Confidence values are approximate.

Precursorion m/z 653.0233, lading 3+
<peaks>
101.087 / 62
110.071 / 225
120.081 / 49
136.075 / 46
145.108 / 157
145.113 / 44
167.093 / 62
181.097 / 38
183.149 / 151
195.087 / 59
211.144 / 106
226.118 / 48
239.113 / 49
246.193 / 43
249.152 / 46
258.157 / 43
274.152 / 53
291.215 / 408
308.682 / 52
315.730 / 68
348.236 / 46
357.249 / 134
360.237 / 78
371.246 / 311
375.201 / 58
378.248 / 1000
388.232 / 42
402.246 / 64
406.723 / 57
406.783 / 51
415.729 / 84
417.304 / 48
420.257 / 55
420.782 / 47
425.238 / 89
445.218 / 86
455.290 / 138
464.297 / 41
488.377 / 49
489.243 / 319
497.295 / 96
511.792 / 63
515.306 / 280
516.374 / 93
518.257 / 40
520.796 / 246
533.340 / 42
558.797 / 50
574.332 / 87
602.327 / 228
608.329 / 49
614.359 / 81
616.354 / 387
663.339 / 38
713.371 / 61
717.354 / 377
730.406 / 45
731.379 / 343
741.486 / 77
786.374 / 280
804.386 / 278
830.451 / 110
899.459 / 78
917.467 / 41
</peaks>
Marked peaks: 291.215 y1; 378.248 y2; 515.306 y3; 258.157 y3++; 616.354 y4; 308.682 y4++; 731.379 y5; 830.451 y6; 415.729 y6++; 520.796 y8++; 274.152 b1; 375.201 b2; 489.243 b3; 602.327 b4; 717.354 b5; 804.386 b6; 917.467 b7; 360.237 y2-H2O; 497.295 y3-H2O; 249.152 y3-H2O++; 713.371 y5-H2O; 406.723 y6-H2O++; 511.792 y8-H2O++; 786.374 b6-H2O; 899.459 b7-H2O; 574.332 a4; 183.149 int LP-CO; 211.144 int LP; 239.113 int TH; 425.238 int PLVD; 110.071 immonium H; 145.108 intact tag
Suggested sequence: (itraq4)-ETNLDSLPLVDTHSK(itraq4) (prob. 99%)
Modifications: an iTRAQ 4-plex tag on the N-terminus and an iTRAQ 4-plex tag on K15 | Calculated monoisotopic mass: 1956.0408 Da | Backbone bonds with an ion: 13 of 14 | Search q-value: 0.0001 | Source protein: Vimentin (VIM, P08670) | Protein positions: 425-439 | Neutral mass: 1956.048 Da | Order taken from the database: P8-L9

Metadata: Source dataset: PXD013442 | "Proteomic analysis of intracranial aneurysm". The biological source of the sample is Homo sapiens. The study examines the proteomic basis of intracranial aneurysm formation, rupture and subsequent cerebral vasospasm. Pooled brain vessel tissue and serum from three patient subgroups with intracranial aneurysm and a control group without cerebrovascular disorder were compared by iTRAQ labelling, with each run holding all four groups. Digestion was done with trypsin. The instrument in this experiment was LTQ Orbitrap; ions were fragmented by HCD.